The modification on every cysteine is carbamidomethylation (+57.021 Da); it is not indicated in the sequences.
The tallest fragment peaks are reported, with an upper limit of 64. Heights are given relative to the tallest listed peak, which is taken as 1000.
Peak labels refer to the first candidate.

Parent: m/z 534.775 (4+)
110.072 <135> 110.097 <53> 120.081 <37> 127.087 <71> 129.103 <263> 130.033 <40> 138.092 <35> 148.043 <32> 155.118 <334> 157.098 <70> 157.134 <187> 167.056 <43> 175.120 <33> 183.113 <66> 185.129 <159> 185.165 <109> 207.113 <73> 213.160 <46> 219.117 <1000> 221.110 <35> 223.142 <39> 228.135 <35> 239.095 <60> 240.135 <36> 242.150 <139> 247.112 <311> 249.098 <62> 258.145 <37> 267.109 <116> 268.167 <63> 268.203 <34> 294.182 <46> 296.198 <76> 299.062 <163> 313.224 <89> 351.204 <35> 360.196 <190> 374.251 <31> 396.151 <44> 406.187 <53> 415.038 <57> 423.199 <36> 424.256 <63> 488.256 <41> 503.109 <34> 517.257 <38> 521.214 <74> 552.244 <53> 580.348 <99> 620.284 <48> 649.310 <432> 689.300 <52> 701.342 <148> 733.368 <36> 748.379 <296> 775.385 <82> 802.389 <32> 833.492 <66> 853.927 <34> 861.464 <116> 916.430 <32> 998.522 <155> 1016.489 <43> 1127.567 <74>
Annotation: y(3) +ARK at 374.25; y(5) +DC at 649.31; y(6) +V at 748.38; y(7) +L at 861.46; y(8) +H at 998.52; y(9) +E at 1127.57; y(13)++ at 775.39; y(13)+++ at 517.26; b(2) +M(ox)V at 247.11; b(3) +L at 360.20; b(5) +AG at 488.26; y(1)-H2O at 129.10; b(2)-CH4SO at 183.11; b(3)-CH4SO at 296.20; b(5)-CH4SO at 424.26; b(7)-CH4SO at 580.35; a(2) at 219.12; internal-GV at 157.10; internal-LA-CO at 157.13; internal-LA at 185.13; internal-VL-CO at 185.17; internal-VL at 213.16; internal-AGV at 228.14; internal-LAG at 242.15; internal-EH-H2O at 249.10; internal-EH at 267.11; internal-EHE at 396.15; internal-GVEH at 423.20; H immonium at 110.07
Peptide candidates:
- M(ox)VLAGVGVEHEHLVDCARK (0.99)
Modified residues: oxidation on M1 | Chemical formula: C90H150N28O28S2 | Intensity explained: 68% | Bond coverage: 10 of 18 | Protein: Mitochondrial-processing peptidase subunit alpha (PMPCA, Q10713) | Protein positions: 251-269 | Taxon: Homo sapiens | Precursor neutral mass: 2135.071 Da | Residues the ladder does not order: M1-V2, A4-G5, G7-H10, D15-C16, A17-K19

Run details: In terms of species, the sample is from Homo sapiens. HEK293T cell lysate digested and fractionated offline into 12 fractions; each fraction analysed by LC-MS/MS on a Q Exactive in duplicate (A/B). The sample: strain: HEK293T; material: cells; method: Q Exactive, data-dependent MS/MS. Proteins were proteolysed with trypsin. Fragmentation was carried out by HCD.